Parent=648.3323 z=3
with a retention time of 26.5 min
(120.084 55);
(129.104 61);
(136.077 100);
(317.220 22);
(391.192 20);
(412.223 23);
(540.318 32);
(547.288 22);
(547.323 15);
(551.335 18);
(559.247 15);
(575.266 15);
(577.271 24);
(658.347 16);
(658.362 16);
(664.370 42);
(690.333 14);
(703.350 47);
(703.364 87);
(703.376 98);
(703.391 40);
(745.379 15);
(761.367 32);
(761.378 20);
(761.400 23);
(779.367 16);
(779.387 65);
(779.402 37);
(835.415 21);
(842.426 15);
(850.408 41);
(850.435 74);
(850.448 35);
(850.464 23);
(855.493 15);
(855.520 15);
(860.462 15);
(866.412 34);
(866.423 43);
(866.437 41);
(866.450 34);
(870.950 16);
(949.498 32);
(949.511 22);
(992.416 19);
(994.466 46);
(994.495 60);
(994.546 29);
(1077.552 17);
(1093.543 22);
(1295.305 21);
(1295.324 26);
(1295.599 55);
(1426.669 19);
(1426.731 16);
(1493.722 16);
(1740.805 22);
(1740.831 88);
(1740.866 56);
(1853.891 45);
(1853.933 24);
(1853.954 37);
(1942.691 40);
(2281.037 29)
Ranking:
* KPSINYYQVADFKDALA: 99%
Monoisotopic mass: 1941.9836 Da
Error: -4.4 ppm
Explained intensity: 35%
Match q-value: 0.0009
Protein's organism: Homo sapiens
Measured neutral mass: 1941.975 Da
Stretches of unproven order: K1-N5, F12-D14
Labelled peaks:
(120.084 55) "?";
(129.104 61) "?";
(136.077 100) "immonium Y";
(317.220 22) "?";
(391.192 20) "?";
(412.223 23) "?";
(540.318 32) "b5";
(547.288 22) "b9^2";
(547.323 15) "?";
(551.335 18) "?";
(559.247 15) "?";
(575.266 15) "?";
(577.271 24) "?";
(658.347 16) "?";
(658.362 16) "?";
(664.370 42) "y6";
(690.333 14) "?";
(703.350 47) "?";
(703.364 87) "?";
(703.376 98) "b6";
(703.391 40) "?";
(745.379 15) "?";
(761.367 32) "?";
(761.378 20) "y7-H2O";
(761.400 23) "?";
(779.367 16) "?";
(779.387 65) "y7";
(779.402 37) "?";
(835.415 21) "b14^2";
(842.426 15) "?";
(850.408 41) "y15-H2O^2";
(850.435 74) "y8";
(850.448 35) "?";
(850.464 23) "?";
(855.493 15) "?";
(855.520 15) "?";
(860.462 15) "?";
(866.412 34) "?";
(866.423 43) "?";
(866.437 41) "b7";
(866.450 34) "?";
(870.950 16) "b15^2";
(949.498 32) "y9";
(949.511 22) "?";
(992.416 19) "?";
(994.466 46) "?";
(994.495 60) "b8";
(994.546 29) "?";
(1077.552 17) "y10";
(1093.543 22) "?";
(1295.305 21) "?";
(1295.324 26) "?";
(1295.599 55) "?";
(1426.669 19) "?";
(1426.731 16) "?";
(1493.722 16) "?";
(1740.805 22) "?";
(1740.831 88) "?";
(1740.866 56) "b15";
(1853.891 45) "?";
(1853.933 24) "b16";
(1853.954 37) "?";
(1942.691 40) "?";
(2281.037 29) "?"

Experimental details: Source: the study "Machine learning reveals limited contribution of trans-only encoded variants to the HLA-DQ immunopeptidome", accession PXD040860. The sample was sourced from Homo sapiens. Peptides analyzed as is, no protease digest. The instrument in this experiment was TripleTOF 5600.